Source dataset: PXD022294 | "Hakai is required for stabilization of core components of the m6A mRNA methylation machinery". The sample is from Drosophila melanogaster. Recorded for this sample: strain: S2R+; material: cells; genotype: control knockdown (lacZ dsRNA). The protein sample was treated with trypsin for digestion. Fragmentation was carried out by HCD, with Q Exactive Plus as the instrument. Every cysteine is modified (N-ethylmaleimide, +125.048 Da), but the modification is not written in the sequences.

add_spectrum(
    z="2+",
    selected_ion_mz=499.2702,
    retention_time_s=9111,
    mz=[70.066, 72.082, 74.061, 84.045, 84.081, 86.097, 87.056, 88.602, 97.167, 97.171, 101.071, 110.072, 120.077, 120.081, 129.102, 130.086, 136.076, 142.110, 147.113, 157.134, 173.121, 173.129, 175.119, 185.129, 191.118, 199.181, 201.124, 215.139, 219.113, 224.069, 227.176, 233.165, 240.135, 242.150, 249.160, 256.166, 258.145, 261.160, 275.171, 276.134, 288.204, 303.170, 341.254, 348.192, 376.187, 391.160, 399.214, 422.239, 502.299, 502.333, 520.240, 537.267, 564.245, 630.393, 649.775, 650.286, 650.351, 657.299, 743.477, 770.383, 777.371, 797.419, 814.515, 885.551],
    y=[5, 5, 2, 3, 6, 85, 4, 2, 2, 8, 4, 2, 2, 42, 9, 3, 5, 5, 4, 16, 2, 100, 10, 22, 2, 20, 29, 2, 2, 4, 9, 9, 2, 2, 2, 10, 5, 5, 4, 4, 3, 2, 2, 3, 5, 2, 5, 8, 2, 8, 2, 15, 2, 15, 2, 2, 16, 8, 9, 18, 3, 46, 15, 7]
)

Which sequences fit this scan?
SLFLDFQK (prob. 99%)

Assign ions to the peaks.
147.11	y1
275.17	y2
422.24	y3
537.27	y4
650.35	y5
797.42	y6
399.21	y6²⁺
201.12	b2
348.19	b3
129.10	y1-H2O
130.09	y1-NH3
258.15	y2-NH3
520.24	y4-NH3
173.13	a2
233.17	internal LF-CO
261.16	internal LF
276.13	internal FQ
376.19	internal FLD
391.16	internal DFQ
84.05	Q-NH3 immonium
84.08	K-NH3 immonium
86.10	L/I immonium
101.07	Q immonium
120.08	F immonium
Likely co-fragmented peptide: LAALQTLLR, charge 2, m/z 499.82; its peaks: y1 175.12, b2 185.13, b3 256.17, y2 288.20, y4 502.33, y5 630.39, y6 743.48, y7 814.52, y8 885.55